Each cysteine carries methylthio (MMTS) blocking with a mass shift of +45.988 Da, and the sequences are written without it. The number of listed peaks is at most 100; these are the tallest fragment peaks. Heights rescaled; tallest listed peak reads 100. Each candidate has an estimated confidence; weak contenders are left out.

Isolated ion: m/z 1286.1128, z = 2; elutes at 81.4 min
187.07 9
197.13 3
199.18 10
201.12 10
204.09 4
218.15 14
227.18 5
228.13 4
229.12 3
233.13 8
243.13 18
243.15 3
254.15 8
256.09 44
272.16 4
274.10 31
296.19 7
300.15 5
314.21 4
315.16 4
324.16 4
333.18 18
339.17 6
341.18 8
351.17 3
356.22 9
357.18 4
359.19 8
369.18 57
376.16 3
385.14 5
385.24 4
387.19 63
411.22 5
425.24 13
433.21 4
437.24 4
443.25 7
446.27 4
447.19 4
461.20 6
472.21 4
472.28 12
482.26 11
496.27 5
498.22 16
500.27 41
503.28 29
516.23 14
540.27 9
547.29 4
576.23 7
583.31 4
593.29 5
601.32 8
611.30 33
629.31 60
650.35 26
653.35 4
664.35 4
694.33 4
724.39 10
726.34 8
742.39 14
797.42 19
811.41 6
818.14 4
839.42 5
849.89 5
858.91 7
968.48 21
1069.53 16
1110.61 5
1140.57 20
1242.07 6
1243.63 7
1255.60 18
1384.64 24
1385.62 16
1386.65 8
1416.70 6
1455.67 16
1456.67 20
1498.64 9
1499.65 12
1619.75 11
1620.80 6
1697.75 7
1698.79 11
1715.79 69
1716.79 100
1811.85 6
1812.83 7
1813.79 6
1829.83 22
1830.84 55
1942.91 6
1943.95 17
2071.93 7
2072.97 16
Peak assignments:
218.15  y2
333.18  y3
446.27  y4
503.28  y5
650.35  y6
797.42  y7
968.48  y9
1069.53  y10
1140.57  y11
1255.60  y12
1384.64  y13
1455.67  y14
1715.79  y16
1829.83  y17
1942.91  y18
187.07  b2
274.10  b3
387.19  b4
500.27  b5
629.31  b6
742.39  b7
201.12  y2-NH3
315.16  y3-H2O
849.89  y16-NH3²⁺
256.09  b3-H2O
369.18  b4-H2O
482.26  b5-H2O
611.30  b6-H2O
724.39  b7-H2O
839.42  b8-NH3
359.19  a4
472.28  a5
601.32  a6
199.18  LI-CO internal
227.18  LI internal
228.13  IN internal
229.12  LD internal
243.13  IE internal
254.15  ASL-H2O internal
272.16  ASL internal
296.19  SLI-H2O internal
300.15  LDA internal
314.21  SLI internal
339.17  EIN-H2O internal
356.22  LIE internal
357.18  EIN internal
385.24  ASLI internal
433.21  FGLD internal
443.25  SLIE internal
461.20  PYAE internal
576.23  PYAED internal
1456.67  y14 13C
1716.79  y16 13C
Interpretation: DASLIEINPYAEDATGNFFGLDAK
Confidence in the match: very high
PTMs: none
Calculated monoisotopic mass: 2570.2177 Da
Precursor error: -2.6 ppm
Intensity explained: 72%
Bonds covered: 19 of 23
From protein: Succinate--CoA ligase [ADP-forming] subunit beta, mitochondrial (LOC103507361, A0A1S3CXT8)
Organism: Diaphorina citri
Order taken from the database: D1-A2, P9-Y10, G16-N17, A23-K24

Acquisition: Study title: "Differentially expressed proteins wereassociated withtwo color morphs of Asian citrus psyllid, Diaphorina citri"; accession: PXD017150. Organism of origin: Diaphorina citri. The protein sample was treated with trypsin for digestion. Data were collected on Q Exactive.